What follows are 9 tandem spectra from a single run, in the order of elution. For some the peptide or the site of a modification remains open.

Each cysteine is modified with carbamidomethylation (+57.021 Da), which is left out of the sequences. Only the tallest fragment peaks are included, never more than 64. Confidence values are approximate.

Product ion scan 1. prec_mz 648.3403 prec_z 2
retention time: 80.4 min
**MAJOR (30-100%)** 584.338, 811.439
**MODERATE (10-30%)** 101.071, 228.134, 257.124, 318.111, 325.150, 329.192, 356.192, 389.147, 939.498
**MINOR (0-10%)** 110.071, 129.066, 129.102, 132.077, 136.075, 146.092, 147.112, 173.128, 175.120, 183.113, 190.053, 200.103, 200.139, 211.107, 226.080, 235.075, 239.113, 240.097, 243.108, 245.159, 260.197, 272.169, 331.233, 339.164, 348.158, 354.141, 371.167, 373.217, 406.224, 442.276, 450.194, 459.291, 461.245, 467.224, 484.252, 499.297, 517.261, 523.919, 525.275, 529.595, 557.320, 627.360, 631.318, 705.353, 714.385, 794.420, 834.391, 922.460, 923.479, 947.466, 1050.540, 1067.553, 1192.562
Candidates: {"LNQQPSQGLGPR at M+1": 0.90}
Intensity explained: 57%
Order not shown by the fragments: L1-N2
Peak identities:
811.439 y(8)
356.192 b(3)
939.498 y(9)
101.071 imm Q
257.124 int QQ
228.134 b(2)
329.192 y(3)
499.297 y(5)
525.275 y(10)-H2O²⁺
1067.553 y(10)
339.164 b(3)-NH3
484.252 b(4)
714.385 y(7)
243.108 int NQ
371.167 int NQQ
406.224 y(8)²⁺
794.420 y(8)-NH3
467.224 b(4)-NH3
211.107 b(2)-NH3
1050.540 y(10)-NH3
175.120 y(1)
461.245 y(9)-H2O²⁺
627.360 y(6)
442.276 y(4)
272.169 y(2)
200.139 a(2)

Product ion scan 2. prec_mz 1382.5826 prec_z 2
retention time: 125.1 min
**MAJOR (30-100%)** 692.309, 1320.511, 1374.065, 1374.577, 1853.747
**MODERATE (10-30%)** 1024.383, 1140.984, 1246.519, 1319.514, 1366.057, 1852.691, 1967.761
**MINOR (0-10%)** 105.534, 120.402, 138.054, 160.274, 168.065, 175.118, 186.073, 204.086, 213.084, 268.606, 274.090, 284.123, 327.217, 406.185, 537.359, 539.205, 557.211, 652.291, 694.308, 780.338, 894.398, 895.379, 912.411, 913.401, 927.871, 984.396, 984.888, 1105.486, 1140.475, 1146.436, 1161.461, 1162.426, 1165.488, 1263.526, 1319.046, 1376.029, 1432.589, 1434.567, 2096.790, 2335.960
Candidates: {"EGSPDALQNPCYIGTHGCDTNAACR": 0.90}
Intensity explained: 53%
Order not shown by the fragments: E1-A6, L7-N9, P10-Y12, G14-T15, G17-D19, T20-A22, A23-C24
Peak identities:
1374.577 precursor-NH3²⁺+i
1374.065 precursor-NH3²⁺
1320.511 y(12)+i
692.309 y(6)
1319.514 y(12)
1024.383 y(9)
895.379 b(9)-NH3
1432.589 y(13)
175.118 y(1)
284.123 int PDA
1161.461 y(10)
652.291 b(7)-H2O
406.185 y(3)
557.211 b(6)
780.338 b(8)-H2O
912.411 b(9)
894.398 b(9)-H2O
539.205 b(6)-H2O

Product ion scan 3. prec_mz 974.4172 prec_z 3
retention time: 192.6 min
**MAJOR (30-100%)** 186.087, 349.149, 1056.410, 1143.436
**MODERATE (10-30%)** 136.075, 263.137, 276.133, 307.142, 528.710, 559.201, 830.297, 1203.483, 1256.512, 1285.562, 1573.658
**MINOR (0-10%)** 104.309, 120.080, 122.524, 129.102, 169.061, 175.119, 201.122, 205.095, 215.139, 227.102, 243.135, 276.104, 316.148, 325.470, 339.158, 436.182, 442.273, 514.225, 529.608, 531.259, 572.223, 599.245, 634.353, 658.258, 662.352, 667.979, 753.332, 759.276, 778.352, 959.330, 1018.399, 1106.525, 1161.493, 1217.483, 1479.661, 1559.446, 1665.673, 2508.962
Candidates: {"GQYLSLDTEVDEEN(deam)ALSPEACYECK": 0.95}
Intensity explained: 63%
Order not shown by the fragments: G1-Q2, L4-L6, D7-V10, D11-E13, N14-A15, P18-A20, C24-K25
Peak identities:
1143.436 y(9)
1056.410 y(8)
349.149 b(3)
186.087 b(2)
528.710 y(8)²⁺
1256.512 y(10)
136.075 imm Y
307.142 y(2)
227.102 int PE
759.276 y(5)
572.223 y(9)²⁺
201.122 int LS
436.182 y(3)
169.061 b(2)-NH3
531.259 b(5)-H2O
662.352 b(6)
599.245 y(4)
1106.525 b(10)
634.353 a(6)
129.102 y(1)-H2O
1479.661 b(13)
316.148 int SLD

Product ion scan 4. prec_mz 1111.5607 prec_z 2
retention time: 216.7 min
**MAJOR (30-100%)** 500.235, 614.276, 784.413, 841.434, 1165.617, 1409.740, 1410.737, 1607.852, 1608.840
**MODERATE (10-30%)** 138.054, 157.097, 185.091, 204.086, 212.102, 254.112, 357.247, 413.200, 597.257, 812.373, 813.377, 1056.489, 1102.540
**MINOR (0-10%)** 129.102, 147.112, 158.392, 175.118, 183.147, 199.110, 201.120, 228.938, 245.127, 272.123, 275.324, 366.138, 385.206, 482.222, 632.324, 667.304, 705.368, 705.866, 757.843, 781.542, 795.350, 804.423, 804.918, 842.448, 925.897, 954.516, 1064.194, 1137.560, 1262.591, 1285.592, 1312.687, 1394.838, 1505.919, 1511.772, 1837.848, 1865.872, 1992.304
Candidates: {"SPSLDNPTPFPNLGPSENPLK at M+1": 0.90}
Intensity explained: 74%
Order not shown by the fragments: S1-P2, P7-T8, P11-N12, P15-N18, P19-L20
Peak identities:
1410.737 y(13)+i
1409.740 y(13)
1165.617 y(11)
1607.852 y(15)
841.434 y(8)
784.413 y(7)
614.276 b(6)
500.235 b(5)
254.112 b(3)-H2O
185.091 b(2)
357.247 y(3)
413.200 int PSLD
597.257 b(6)-NH3
813.377 b(8)+i
1102.540 precursor-NH3²⁺
1056.489 b(10)
812.373 b(8)
157.097 a(2)
212.102 int NP
385.206 b(4)
272.123 b(3)
804.918 y(15)²⁺+i
795.350 b(8)-NH3
705.866 y(13)²⁺+i
147.112 y(1)
804.423 y(15)²⁺
245.127 int PF
482.222 b(5)-H2O
1312.687 y(12)
954.516 y(9)
705.368 y(13)²⁺
129.102 y(1)-H2O
201.120 int SL

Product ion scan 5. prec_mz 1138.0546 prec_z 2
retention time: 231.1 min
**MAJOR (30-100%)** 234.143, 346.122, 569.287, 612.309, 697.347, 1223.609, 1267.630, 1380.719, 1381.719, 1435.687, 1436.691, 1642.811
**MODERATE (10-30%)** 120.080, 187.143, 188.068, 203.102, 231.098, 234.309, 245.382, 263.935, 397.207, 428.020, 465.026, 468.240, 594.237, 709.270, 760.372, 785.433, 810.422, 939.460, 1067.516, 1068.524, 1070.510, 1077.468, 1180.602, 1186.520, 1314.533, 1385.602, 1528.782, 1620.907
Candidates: {"TEDLSSN(deam)FLSLQEIQTAYSK": 0.99}
Intensity explained: 57%
Order not shown by the fragments: T1-E2, L4-S6, N7-F8, S19-K20
Peak identities:
346.122 b(3)
1267.630 y(11)
1381.719 y(12)+i
697.347 y(6)
234.143 y(2)
1380.719 y(12)
569.287 y(5)
1642.811 y(14)
1180.602 y(10)
397.207 y(3)
1068.524 y(9)+i
203.102 a(2)
810.422 y(7)
1067.516 y(9)
939.460 y(8)
468.240 y(4)
1077.468 b(10)-H2O
120.080 imm F
231.098 b(2)

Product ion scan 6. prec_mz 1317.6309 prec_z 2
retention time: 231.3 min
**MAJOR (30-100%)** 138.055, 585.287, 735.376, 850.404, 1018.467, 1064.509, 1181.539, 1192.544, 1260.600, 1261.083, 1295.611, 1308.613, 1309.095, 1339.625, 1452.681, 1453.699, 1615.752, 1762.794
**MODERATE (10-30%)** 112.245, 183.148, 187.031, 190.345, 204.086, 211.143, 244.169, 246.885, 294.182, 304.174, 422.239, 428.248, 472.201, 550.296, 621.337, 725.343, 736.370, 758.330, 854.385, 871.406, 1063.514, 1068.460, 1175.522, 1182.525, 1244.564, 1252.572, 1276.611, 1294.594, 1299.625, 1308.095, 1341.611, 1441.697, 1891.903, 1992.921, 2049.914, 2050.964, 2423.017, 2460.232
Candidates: {"LPSTGEGTQFYLFENVDNAQQFK at M+1": 0.90}
Intensity explained: 49%
Order not shown by the fragments: S3-E6, G7-Q9, N15-V16, F22-K23
Peak identities:
1339.625 y(11)
1308.613 precursor-NH3²⁺
1615.752 y(13)
850.404 y(7)
1018.467 b(10)
1192.544 y(10)
1181.539 b(11)
1260.600 y(22)²⁺
1064.509 y(9)+i
585.287 b(6)
735.376 y(6)
472.201 int PSTGE
621.337 y(5)
1063.514 y(9)
550.296 y(4)
294.182 y(2)
422.239 y(3)
1175.522 y(10)-NH3
211.143 b(2)
1276.611 b(12)-H2O
871.406 b(9)
1441.697 b(13)
725.343 b(8)-H2O
854.385 b(9)-NH3
183.148 a(2)

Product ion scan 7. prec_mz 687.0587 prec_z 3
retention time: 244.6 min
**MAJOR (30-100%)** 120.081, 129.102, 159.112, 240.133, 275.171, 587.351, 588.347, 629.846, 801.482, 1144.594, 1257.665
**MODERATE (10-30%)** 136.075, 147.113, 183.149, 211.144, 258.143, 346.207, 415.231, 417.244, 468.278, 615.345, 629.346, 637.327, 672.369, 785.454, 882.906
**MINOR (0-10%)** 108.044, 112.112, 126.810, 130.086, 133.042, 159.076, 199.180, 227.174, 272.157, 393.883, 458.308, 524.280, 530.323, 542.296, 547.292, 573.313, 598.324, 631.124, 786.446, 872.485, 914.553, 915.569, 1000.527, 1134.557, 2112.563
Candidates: {"KEPLFGISTGNLITGLAAGAK at M+1": 0.90}
Intensity explained: 80%
Order not shown by the fragments: K1-E2, P3-L4, T9-N11, I13-T14, G19-A20
Peak identities:
801.482 y(9)
587.351 y(7)
129.102 y(1)-H2O
1144.594 b(11)
120.081 imm F
1257.665 b(12)
629.846 b(12)²⁺+i
275.171 y(3)
240.133 b(2)-H2O
785.454 b(7)
615.345 b(5)
346.207 y(4)
417.244 y(5)
147.113 y(1)
629.346 b(12)²⁺
672.369 b(6)
183.149 int PL-CO
468.278 b(4)
211.144 int PL
258.143 b(2)
415.231 int PLFG
159.076 int TG
530.323 y(6)
130.086 y(1)-NH3
272.157 int ITG
914.553 y(10)
598.324 b(5)-NH3
199.180 int LI-CO
227.174 int LI
872.485 b(8)

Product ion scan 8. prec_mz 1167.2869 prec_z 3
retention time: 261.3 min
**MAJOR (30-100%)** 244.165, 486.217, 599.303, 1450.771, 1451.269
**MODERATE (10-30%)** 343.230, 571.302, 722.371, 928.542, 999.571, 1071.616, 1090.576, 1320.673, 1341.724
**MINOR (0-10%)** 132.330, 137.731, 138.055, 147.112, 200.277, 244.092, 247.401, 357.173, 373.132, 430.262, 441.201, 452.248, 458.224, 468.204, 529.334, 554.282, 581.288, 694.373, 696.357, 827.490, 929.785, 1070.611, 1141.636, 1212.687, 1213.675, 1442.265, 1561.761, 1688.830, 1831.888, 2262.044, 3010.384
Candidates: {"GGEELLPPESTPIPANLSQNLEAAAATQVAVSVPK at M+1": 0.55, "GGEELLPPESTPIPAN(deam)LSQNLEAAAATQVAVSVPK": 0.15, "GGEELLPPESTPIPANLSQN(deam)LEAAAATQVAVSVPK": 0.10, "GGEELLPPESTPIPANLSQ(deam)NLEAAAATQVAVSVPK": 0.10}
Peak identities for the first candidate:
1451.269 y(29)²⁺+i
244.165 y(2)
599.303 b(6)
486.217 b(5)
1450.771 y(29)²⁺
928.542 y(9)
1341.724 y(14)
571.302 a(6)
999.571 y(10)
1071.616 y(11)+i
1320.673 b(13)
343.230 y(3)
1212.687 y(13)
581.288 b(6)-H2O
373.132 b(4)
1141.636 y(12)
1070.611 y(11)
1442.265 y(29)-NH3²⁺
468.204 b(5)-H2O
430.262 y(4)
357.173 int NLE
827.490 y(8)
244.092 b(3)
529.334 y(5)
696.357 b(7)
458.224 a(5)
147.112 y(1)

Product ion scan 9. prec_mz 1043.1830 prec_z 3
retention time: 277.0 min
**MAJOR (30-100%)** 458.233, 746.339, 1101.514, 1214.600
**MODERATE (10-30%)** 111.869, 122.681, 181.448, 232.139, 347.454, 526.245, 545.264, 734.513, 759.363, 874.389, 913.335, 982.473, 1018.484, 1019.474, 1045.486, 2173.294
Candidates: {"N(deam)GSILCLSTAPDLEAEQLLGGLQSNSPEGR": 0.85}
Intensity explained: 74%
Order not shown by the fragments: N1-L7, S8-A10, P11-L18, G20-L22, S24-N25, P27-E28, G29-R30
Peak identities:
1101.514 y(11)
746.339 y(7)
458.233 y(4)
1214.600 y(12)
545.264 y(5)
1018.484 b(10)
874.389 y(8)
232.139 y(2)
759.363 b(7)
526.245 int PDLEA

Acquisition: The material is from Homo sapiens. Recorded for this sample: fraction: 09. Proteins were digested with trypsin. The fragments were produced by HCD.